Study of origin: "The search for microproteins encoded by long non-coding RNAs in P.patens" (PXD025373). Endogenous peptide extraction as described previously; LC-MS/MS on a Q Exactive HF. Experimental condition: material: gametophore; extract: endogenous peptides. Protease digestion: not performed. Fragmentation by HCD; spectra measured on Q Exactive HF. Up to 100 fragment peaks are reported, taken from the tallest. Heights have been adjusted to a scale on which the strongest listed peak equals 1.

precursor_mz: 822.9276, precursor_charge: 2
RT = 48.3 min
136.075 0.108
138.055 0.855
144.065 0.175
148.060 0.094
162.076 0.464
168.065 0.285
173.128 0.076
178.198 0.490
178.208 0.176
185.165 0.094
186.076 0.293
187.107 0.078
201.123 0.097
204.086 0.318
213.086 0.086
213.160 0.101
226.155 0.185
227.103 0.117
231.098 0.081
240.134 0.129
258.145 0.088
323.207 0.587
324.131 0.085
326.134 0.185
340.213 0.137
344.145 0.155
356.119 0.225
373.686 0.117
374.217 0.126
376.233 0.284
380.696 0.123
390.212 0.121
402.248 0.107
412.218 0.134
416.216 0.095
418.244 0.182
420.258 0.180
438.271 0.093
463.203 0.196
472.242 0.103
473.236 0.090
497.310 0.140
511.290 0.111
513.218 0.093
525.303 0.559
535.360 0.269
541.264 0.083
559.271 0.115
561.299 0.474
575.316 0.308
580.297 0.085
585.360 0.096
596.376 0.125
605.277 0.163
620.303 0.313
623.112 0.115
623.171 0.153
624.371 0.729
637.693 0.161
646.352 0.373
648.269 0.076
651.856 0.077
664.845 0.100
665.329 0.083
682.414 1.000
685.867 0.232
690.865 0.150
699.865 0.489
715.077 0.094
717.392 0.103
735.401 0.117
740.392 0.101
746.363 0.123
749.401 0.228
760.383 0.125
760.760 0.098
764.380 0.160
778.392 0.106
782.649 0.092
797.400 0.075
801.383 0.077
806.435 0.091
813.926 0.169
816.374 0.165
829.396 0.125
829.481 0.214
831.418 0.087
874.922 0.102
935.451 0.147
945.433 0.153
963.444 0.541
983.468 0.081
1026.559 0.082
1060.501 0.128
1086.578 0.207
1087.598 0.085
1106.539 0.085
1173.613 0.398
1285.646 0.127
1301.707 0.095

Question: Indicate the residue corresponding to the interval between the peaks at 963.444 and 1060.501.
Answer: The gap comes to 97.057. The residue that fits is proline (P), residue mass 97.053.

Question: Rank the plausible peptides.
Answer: (+42.01)-ATEKSGAEFPPKIVE
Est. probability: 0.99

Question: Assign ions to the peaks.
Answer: 148.060: y1; 187.107: a2; 323.207: internal PPK; 326.134: b3-H2O; 344.145: b3; 472.242: b4; 535.360: internal PPKIV; 541.264: b5-H2O; 559.271: b5; 585.360: y5; 682.414: y6; 690.865: b13-H2O^2; 699.865: b13^2; 740.392: b14-H2O^2; 749.401: b14^2; 813.926: prec-H2O^2; 816.374: b8; 829.481: y7; 935.451: a9; 945.433: b9-H2O; 963.444: b9; 1060.501: b10; 1086.578: y10; 1173.613: y11; 1285.646: b12; 1301.707: y12

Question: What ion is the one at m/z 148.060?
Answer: The peak at m/z 148.060 comes from y1, that is, the last residue (E), charge 1+.